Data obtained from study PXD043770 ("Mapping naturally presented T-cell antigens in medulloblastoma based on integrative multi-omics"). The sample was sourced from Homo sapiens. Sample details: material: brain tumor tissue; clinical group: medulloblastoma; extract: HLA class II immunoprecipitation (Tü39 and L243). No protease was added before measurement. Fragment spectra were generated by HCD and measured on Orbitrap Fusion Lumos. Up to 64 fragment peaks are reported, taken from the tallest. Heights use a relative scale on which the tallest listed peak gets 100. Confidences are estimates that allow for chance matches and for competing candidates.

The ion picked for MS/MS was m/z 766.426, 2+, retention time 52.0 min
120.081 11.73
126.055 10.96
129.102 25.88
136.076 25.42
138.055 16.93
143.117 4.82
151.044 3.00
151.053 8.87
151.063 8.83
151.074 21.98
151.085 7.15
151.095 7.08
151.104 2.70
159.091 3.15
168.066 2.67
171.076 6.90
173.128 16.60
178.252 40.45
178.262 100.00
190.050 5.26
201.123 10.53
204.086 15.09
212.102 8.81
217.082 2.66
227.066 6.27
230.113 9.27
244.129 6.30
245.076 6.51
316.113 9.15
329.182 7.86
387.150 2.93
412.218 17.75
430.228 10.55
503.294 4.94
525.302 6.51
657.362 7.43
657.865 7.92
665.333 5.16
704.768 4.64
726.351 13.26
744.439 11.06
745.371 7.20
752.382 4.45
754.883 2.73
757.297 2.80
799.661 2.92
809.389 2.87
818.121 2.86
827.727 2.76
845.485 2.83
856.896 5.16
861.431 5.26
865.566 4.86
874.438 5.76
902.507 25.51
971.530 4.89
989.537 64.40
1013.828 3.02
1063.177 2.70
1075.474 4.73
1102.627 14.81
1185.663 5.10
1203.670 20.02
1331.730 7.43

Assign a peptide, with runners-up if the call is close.
TVQTISGTGALRIGAS - firm, 99%

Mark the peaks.
173.128 is a2, 201.123 is b2, 212.102 is TGA-H2O internal, 230.113 is TGA internal, 329.182 is b3, 412.218 is b4-H2O, 430.228 is b4, 503.294 is y5, 525.302 is b5-H2O, 657.362 is y14-H2O++, 657.865 is y14-H2O++ isotope, 744.439 is y8, 845.485 is y9, 902.507 is y10, 971.530 is y11-H2O, 989.537 is y11, 1102.627 is y12, 1185.663 is b12, 1203.670 is y13, 1331.730 is y14

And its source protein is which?
Aspartate aminotransferase, mitochondrial (GOT2, P00505), residues 128 to 143.

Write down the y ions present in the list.
y5, y8, y9, y10, y11, y12, y13 and y14.

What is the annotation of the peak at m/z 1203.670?
m/z 1203.670 is identified as y13, representing the last 13 residues (TISGTGALRIGAS), charge 1+.

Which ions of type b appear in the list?
b2, b3, b4 and b12.